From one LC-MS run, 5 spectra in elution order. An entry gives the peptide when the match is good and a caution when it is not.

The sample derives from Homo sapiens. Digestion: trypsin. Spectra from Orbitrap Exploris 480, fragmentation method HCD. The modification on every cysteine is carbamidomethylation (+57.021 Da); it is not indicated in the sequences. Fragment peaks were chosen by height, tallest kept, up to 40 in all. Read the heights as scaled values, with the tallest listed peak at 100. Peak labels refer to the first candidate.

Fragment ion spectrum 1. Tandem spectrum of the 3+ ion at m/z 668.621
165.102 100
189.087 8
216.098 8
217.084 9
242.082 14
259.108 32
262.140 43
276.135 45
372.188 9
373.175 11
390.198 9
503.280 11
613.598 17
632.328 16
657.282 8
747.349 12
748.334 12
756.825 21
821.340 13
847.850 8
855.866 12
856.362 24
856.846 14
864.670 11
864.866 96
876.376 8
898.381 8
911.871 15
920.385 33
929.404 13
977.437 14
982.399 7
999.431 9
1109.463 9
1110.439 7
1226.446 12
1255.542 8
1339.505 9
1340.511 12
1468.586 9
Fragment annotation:
262.140 y2 +DK
390.198 y3 +Q
503.280 y4 +L
632.328 y5 +E
747.349 y6 +D
898.381 y7 +E[Cation:Na]
999.431 y8 +T
1255.542 y10 +QQ
756.825 y12(2+) +EQ
821.340 y13(2+) +E
864.866 y14(2+) +S
276.135 b2 +FQ
372.188 y3-H2O
373.175 y3-NH3
982.399 y8-NH3
1109.463 y9-H2O
1110.439 y9-NH3
855.866 y14-H2O(2+)
856.362 y14-NH3(2+)
920.385 y15-NH3(2+)
259.108 b2-NH3
189.087 int. SE-CO
216.098 int. QS
217.084 int. SE
Potential peptides: {"FQSEEQQQTEDELQDK with a sodium ion in place of a proton (+21.982 Da); the site is not settled": "fairly confident, 90%"}

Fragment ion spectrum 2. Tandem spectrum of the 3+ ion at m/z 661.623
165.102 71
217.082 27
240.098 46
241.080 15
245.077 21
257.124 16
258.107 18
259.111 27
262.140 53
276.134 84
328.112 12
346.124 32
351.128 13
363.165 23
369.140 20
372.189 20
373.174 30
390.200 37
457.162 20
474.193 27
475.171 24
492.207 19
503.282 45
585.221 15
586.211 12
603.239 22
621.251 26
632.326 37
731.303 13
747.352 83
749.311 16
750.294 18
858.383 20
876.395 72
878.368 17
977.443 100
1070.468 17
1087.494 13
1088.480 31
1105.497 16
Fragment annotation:
262.140 y2 +DK
390.200 y3 +Q
503.282 y4 +L
632.326 y5 +E
747.352 y6 +D
876.395 y7 +E
977.443 y8 +T
1105.497 y9 +Q
276.134 b2 +FQ
363.165 b3 +S
492.207 b4 +E
621.251 b5 +E
749.311 b6 +Q
372.189 y3-H2O
373.174 y3-NH3
858.383 y7-H2O
1087.494 y9-H2O
259.111 b2-NH3
474.193 b4-H2O
603.239 b5-H2O
731.303 b6-H2O
217.082 int. SE
240.098 int. EQ-H2O
245.077 int. ED
257.124 int. QQ
258.107 int. EQ
328.112 int. SEE-H2O
346.124 int. SEE
Potential peptides: {"FQSEEQQQTEDELQDK at M+1": "doubtful, 35%", "FQSEEQ[Deamidated]QQTEDELQDK": "doubtful, 30%", "FQSEEQQ[Deamidated]QTEDELQDK": "doubtful, 20%"}

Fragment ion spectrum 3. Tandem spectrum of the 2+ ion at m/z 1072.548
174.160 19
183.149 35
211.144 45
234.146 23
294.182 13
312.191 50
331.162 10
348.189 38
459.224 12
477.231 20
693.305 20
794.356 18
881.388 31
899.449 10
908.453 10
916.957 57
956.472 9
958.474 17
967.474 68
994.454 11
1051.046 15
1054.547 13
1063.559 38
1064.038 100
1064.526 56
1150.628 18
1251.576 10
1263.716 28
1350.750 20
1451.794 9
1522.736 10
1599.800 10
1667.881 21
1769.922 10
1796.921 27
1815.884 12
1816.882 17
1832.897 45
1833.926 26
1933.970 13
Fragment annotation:
234.146 y2 +SK
348.189 y3 +N
477.231 y4 +E
693.305 y6 +SE
794.356 y7 +T
881.388 y8 +S
994.454 y9 +L
1251.576 y11 +EQ
1832.897 y16
916.957 y16(2+)
1933.970 y17 +T
967.474 y17(2+)
211.144 b2 +PI
312.191 b3 +T
1150.628 b10
1263.716 b11 +L
1350.750 b12 +S
1451.794 b13 +T
1667.881 b15 +SE
1796.921 b16 +E
331.162 y3-NH3
459.224 y4-H2O
1815.884 y16-NH3
908.453 y16-NH3(2+)
958.474 y17-H2O(2+)
294.182 b3-H2O
183.149 a2
1063.559 p-H2O(2+)
1064.038 p-NH3(2+)
1816.882 y16-NH3 iso1
Potential peptides: {"PITPTLNREQLSTSEENSK": "confident, 99%"}
Monoisotopic mass: 2143.0757 Da
Bonds covered: 10 of 18

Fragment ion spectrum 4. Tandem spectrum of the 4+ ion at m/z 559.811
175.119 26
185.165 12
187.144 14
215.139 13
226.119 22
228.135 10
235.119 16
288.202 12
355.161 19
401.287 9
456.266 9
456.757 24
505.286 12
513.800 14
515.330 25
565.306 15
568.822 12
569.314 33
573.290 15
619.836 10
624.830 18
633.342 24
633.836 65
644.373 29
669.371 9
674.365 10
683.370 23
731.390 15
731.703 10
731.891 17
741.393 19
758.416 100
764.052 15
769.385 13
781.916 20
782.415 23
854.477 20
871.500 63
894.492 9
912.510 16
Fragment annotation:
175.119 y1 +R
288.202 y2 +L
401.287 y3 +L
515.330 y4 +N
644.373 y5 +E
758.416 y6 +N
871.500 y7 +L
235.119 b2 +HP
912.510 b8
456.757 b8(2+)
505.286 b9(2+) +P
569.314 b10(2+) +Q
633.836 b11(2+) +E
683.370 b12(2+) +V
741.393 y6-NH3
854.477 y7-NH3
894.492 b8-H2O
624.830 b11-H2O(2+)
674.365 b12-H2O(2+)
731.390 b13-NH3(2+)
226.119 int. PQ
228.135 int. LN
355.161 int. PQE
731.891 b13-NH3(2+) iso1
Potential peptides: {"HPIKHQ[Deamidated]GLPQEVLNENLLR": "fairly confident, 85%"}
Monoisotopic mass: 2235.2124 Da
Bonds covered: 12 of 18

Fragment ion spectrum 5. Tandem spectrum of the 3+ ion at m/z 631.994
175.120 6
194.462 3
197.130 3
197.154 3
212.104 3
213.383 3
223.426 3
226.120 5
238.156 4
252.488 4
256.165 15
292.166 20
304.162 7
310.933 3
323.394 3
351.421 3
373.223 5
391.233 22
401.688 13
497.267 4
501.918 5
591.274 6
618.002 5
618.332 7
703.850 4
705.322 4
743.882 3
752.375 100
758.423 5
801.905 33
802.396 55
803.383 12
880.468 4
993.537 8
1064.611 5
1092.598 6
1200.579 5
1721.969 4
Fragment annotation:
175.120 y1 +R
304.162 y2 +E
591.274 y5 +SAE
705.322 y6 +N
401.688 y7(2+) +P
703.850 y12(2+)
752.375 y13(2+) +P
501.918 y13(3+)
801.905 y14(2+) +V
292.166 b2 +YK
391.233 b3 +V
880.468 b7
993.537 b8 +I
497.267 b8(2+)
1092.598 b9 +V
373.223 b3-H2O
1064.611 a9
197.130 int. VP
212.104 int. PN
226.120 int. PQ
Potential peptides: {"YKVPQLEIVPNSAEER with a sodium ion in place of a proton (+21.982 Da) (unlocalised)": "fairly confident, 90%"}